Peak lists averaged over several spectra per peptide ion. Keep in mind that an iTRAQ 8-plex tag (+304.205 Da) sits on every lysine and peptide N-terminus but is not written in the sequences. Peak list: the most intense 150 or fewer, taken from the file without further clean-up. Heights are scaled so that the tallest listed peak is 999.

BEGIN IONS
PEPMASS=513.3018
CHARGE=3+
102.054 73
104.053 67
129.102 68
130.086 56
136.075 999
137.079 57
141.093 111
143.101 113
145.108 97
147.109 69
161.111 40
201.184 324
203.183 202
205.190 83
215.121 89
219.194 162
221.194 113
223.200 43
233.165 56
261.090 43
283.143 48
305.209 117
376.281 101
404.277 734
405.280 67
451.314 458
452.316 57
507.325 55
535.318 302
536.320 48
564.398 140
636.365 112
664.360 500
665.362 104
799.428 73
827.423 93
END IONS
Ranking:
1) VMEYFIK 0.99
Modifications: only the fixed ones | Formula: C59[13C]14H116N14[15N]2O17S | Monoisotopic mass: 1536.8835 Da | Matched intensity: 72% | Backbone bonds with an ion: 6 of 6 | Protein match: Heat shock 70 kDa protein BIP1 (BIP1, Q9LKR3) | Residues: 268-274 | Species: Arabidopsis thaliana | Residues whose order the peaks leave open: none
Annotation:
mz,ion
451.31,y(1)+ +K
564.40,y(2)+ +I
404.28,b(1)+ +V
535.32,b(2)+ +M
664.36,b(3)+ +E
827.42,b(4)+ +Y
376.28,a(1)+
507.33,a(2)+
636.37,a(3)+
799.43,a(4)+
261.09,int(ME)
102.05,Imm-E
104.05,Imm-M
136.08,Imm-Y
305.21,tag ion
137.08,Imm-Y iso1
405.28,b(1)+ iso1
452.32,y(1)+ iso1
536.32,b(2)+ iso1
665.36,b(3)+ iso1

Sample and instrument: The sample originates from Arabidopsis thaliana. MS2 fragmentation method: HCD.